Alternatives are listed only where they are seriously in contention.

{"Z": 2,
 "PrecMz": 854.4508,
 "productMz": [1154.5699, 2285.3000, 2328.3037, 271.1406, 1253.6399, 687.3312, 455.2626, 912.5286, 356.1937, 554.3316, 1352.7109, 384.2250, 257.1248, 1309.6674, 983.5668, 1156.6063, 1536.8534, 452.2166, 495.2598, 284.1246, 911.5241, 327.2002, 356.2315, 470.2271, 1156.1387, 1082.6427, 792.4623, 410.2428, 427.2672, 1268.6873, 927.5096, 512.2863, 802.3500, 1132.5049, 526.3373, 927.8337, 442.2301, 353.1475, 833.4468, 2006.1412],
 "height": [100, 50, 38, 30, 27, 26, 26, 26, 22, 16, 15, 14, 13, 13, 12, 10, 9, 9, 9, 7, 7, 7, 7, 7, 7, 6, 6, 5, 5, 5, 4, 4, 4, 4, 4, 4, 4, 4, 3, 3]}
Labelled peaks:
687.3312  y(6)
1154.5699  y(11)
1253.6399  y(12)
1352.7109  y(13)
257.1248  b(3)
356.1937  b(4)
455.2626  b(5)
554.3316  b(6)
427.2672  a(5)
526.3373  a(6)
Match: GAQVVVPAALDPDVNDK, probability 90%
Modified residues: none
Elemental formula: C74H122N20O26
Theoretical neutral mass: 1706.8839 Da
Error: +1.8 ppm
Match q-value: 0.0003
Measured neutral mass: 1706.887 Da

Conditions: Source organism: Enterobacter cloacae. Sample details: strain: ATCC 23355; material: cell lysate; extract: streptavidin enrichment of click-labelled proteins. The proteins underwent trypsin digestion. Data acquired on Q Exactive Plus. The software merged each recognised isotope cluster into one peak at charge 1.